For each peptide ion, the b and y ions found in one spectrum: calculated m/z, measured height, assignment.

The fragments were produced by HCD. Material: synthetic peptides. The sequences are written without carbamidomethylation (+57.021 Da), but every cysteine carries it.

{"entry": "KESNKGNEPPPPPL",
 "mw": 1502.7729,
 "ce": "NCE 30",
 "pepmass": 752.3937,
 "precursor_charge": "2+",
 "MZ": [229.155, 258.145, 326.207, 345.177, 423.260, 459.220, 492.741, 520.313, 541.267, 587.315, 589.794, 617.366, 638.320, 644.336, 686.846, 758.379, 887.422, 917.473, 984.474, 1045.568, 1081.527, 1159.611, 1178.580, 1246.643, 1375.685],
 "intensity": [0.196, 0.013, 1.000, 0.020, 0.723, 0.021, 0.074, 0.286, 0.455, 0.085, 0.723, 0.412, 0.538, 0.013, 0.094, 0.041, 0.347, 0.022, 0.195, 0.018, 0.267, 0.016, 0.323, 0.037, 0.020],
 "ann": ["y2", "b2", "y3", "b3", "y4", "b4", "b9^2+", "y5", "b10^2+", "b5", "b11^2+", "y6", "b12^2+", "b6", "b13^2+", "b7", "b8", "y9", "b9", "y10", "b10", "y11", "b11", "y12", "y13"]}

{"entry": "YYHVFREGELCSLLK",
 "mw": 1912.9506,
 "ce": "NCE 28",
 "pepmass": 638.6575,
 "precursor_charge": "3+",
 "MZ": [147.113, 187.144, 260.197, 327.134, 433.719, 464.193, 563.261, 591.272, 602.821, 647.814, 676.356, 725.890, 727.830, 733.428, 771.346, 794.419, 827.888, 875.951, 884.430, 1048.534],
 "intensity": [0.360, 0.016, 0.135, 0.078, 0.019, 0.242, 0.059, 0.038, 0.056, 0.035, 0.429, 0.721, 0.056, 0.031, 0.143, 1.000, 0.045, 0.138, 0.023, 0.032],
 "ann": ["y1", "y3^2+", "y2", "b2", "b6^2+", "b3", "b4", "b9^2+", "y10^2+", "b10^2+", "y11^2+", "y12^2+", "b11^2+", "y6", "b12^2+", "y13^2+", "b13^2+", "y14^2+", "b14^2+", "y9"]}

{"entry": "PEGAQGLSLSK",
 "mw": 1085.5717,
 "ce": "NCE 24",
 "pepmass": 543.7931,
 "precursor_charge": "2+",
 "MZ": [147.113, 227.103, 234.145, 284.124, 355.161, 434.261, 483.220, 604.366, 653.325, 732.425, 860.484, 940.473, 989.526],
 "intensity": [0.237, 0.756, 0.202, 0.147, 0.201, 0.134, 0.077, 0.225, 0.140, 0.186, 1.000, 0.085, 0.467],
 "ann": ["y1", "b2", "y2", "b3", "b4", "y4", "b5", "y6", "b7", "y7", "y9", "b10", "y10"]}